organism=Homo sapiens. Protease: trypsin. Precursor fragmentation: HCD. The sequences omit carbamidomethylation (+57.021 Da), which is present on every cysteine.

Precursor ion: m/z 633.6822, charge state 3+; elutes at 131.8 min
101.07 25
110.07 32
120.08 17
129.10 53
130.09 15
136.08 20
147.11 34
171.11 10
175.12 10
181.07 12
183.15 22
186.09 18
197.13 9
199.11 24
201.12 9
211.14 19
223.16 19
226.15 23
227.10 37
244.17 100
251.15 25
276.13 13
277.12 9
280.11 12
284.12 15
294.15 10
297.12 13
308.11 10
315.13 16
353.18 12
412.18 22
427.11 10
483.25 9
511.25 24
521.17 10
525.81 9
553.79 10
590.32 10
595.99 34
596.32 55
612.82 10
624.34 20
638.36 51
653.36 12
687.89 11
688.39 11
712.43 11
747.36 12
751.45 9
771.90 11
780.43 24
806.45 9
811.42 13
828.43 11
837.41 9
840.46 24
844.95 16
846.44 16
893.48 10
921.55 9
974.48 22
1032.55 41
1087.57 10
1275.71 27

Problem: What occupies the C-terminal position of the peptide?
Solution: Lysine [K].

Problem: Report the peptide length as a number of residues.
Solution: 18 residues.

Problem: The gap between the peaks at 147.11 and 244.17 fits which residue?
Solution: Peak-to-peak difference 97.06; matches proline (P), residue mass 97.05.

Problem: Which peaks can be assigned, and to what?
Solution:
mz,ion
147.11,y(1) +K
244.17,y(2) +P
751.45,y(6)
921.55,y(8) +GL
1275.71,y(12)
638.36,y(12)++
687.89,y(13)++ +V
780.43,y(15)++ +GQ
844.95,y(16)++ +E
893.48,y(17)++ +P
595.99,y(17)+++
211.14,b(2) +LP
624.34,b(6)
771.90,b(15)++
828.43,b(16)++ +L
129.10,y(1)-H2O
130.09,y(1)-NH3
226.15,y(2)-H2O
183.15,a(2)
186.09,int GAG
284.12,int PEG
297.12,int EGQ-H2O
315.13,int EGQ
412.18,int PEGQ
511.25,int PEGQV
101.07,immonium Q
110.07,immonium H
596.32,y(17)+++ 13C
688.39,y(13)++ 13C

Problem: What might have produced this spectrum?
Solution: LPEGQVPEGAGLKEHLPK
Confidence in the match: 0.99